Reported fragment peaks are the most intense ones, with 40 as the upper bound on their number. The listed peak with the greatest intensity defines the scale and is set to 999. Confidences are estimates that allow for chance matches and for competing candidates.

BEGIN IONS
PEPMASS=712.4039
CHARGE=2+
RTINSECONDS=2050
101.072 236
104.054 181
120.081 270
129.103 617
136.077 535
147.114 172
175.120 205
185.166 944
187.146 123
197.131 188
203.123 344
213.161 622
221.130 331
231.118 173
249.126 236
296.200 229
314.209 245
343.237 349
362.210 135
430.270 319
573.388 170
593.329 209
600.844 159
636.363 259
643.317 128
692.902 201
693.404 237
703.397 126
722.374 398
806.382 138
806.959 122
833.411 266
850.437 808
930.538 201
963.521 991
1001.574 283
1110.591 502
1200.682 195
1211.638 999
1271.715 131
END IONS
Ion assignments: {"y1 +K": 147.114, "y3 +PV": 343.237, "y4 +S": 430.270, "y5 +Y": 593.329, "y6 +E": 722.374, "y7 +Q": 850.437, "y8 +L": 963.521, "y9 +F": 1110.591, "y10 +T": 1211.638, "b2 +VL": 213.161, "b3 +T": 314.209, "y1-H2O": 129.103, "y7-NH3": 833.411, "b3-H2O": 296.200, "a2": 185.166, "prec-H2O(2+)": 703.397, "internal-PV": 197.131, "internal-TF-CO": 221.130, "internal-TF": 249.126, "internal-LTF": 362.210, "immonium Q": 101.072, "immonium F": 120.081, "immonium Y": 136.077}
Suggested sequence: VLTFLQEYSPVK (almost certain, 99%)
Modifications: none; Formula: C68H106N14O19; Theoretical neutral mass: 1422.7759 Da; Explained intensity: 75%; Cleavages seen: 9 of 11; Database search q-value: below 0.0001; Protein match: Cobalamin (Vitamin B12)-binding domain protein (DEACI_2404, A0A8S0XBX1); Residues: 415-426; Taxon: Acididesulfobacillus acetoxydans; Observed mass: 1422.793 Da
Likely co-fragmented peptide: MVDTPVYLNAQDILAAQAEIDAKAKR (4+), giving y1 175.120, b2 231.118, y5 573.388, b6 643.317, b7 806.382, y8 930.538, y9 1001.574, y11 1200.682, y12 1271.715

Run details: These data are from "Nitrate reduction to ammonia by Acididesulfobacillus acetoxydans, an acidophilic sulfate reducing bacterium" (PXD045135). Sample origin: Acididesulfobacillus acetoxydans. Sample details: strain: DSM 29876; material: cells; medium: anoxic basal medium with glycerol and yeast extract; time: mid-exponential phase; treatment: sulfate as electron acceptor (20 mM sulfate). Proteolytic enzyme: trypsin. Spectra were acquired by HCD fragmentation; the instrument was Orbitrap Exploris 480.